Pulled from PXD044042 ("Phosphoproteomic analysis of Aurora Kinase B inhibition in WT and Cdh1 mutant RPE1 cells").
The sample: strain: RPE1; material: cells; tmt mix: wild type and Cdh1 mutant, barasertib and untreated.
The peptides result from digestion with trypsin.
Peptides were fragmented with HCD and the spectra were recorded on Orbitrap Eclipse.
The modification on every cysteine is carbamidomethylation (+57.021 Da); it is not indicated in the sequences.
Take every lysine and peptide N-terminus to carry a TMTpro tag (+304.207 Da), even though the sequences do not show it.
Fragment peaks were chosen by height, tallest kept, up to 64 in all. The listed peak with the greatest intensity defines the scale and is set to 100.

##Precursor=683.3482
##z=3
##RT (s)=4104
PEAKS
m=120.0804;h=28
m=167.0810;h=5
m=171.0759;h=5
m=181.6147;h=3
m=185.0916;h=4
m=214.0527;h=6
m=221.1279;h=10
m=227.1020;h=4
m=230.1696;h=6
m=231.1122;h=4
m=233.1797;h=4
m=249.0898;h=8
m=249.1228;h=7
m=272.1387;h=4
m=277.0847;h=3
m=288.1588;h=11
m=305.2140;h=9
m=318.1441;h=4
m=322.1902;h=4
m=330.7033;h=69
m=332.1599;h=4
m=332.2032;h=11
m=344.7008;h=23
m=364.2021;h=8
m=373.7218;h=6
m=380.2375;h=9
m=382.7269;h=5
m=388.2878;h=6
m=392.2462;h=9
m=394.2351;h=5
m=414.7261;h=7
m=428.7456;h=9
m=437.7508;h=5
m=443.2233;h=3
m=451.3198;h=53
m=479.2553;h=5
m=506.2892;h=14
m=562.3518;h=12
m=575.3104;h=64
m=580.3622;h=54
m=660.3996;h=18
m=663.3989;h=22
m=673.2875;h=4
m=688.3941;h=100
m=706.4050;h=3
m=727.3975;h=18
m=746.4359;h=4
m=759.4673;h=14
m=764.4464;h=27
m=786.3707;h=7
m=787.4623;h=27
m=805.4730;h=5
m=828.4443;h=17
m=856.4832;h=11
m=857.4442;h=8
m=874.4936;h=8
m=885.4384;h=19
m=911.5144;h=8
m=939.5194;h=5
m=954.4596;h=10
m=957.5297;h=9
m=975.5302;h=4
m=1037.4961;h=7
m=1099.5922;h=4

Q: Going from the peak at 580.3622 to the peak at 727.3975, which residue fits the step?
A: The gap amounts to 147.0353; the matching residue is methionine (M) with oxidation at residue mass 147.0354.

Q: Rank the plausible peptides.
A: SNS(ph)LVSTFTM(ox)EK (secure, 99%)

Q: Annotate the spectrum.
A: 120.0804 (F immonium), 221.1279 (TF-CO internal), 231.1122 (TF-H2O internal), 249.0898 (TM(ox) internal), 249.1228 (TF internal), 277.0847 (M(ox)E internal), 305.2140 (intact tag), 332.2032 (y3-CH4SO^2), 364.2021 (y3^2), 382.7269 (y4-CH4SO^2), 392.2462 (b1), 414.7261 (y4^2), 451.3198 (y1), 479.2553 (y5-H2O^2), 506.2892 (b2), 562.3518 (y2-H2O), 575.3104 (b3-H3PO4), 580.3622 (y2), 663.3989 (y3-CH4SO), 673.2875 (b3), 688.3941 (b4-H3PO4), 727.3975 (y3), 764.4464 (y4-CH4SO), 786.3707 (b4), 787.4623 (b5-H3PO4), 828.4443 (y4), 857.4442 (a5), 874.4936 (b6-H3PO4), 885.4384 (b5), 911.5144 (y5-CH4SO), 954.4596 (b6-H2O), 1099.5922 (y7-CH4SO)

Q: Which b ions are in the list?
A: b1, b2, b3, b4 and b5.

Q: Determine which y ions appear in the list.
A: y1, y2, y3 and y4.

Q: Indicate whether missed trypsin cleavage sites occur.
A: No, none.

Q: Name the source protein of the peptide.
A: Pleckstrin homology domain-containing family A member 1 (PLEKHA1, Q9HB21), residues 330 to 341.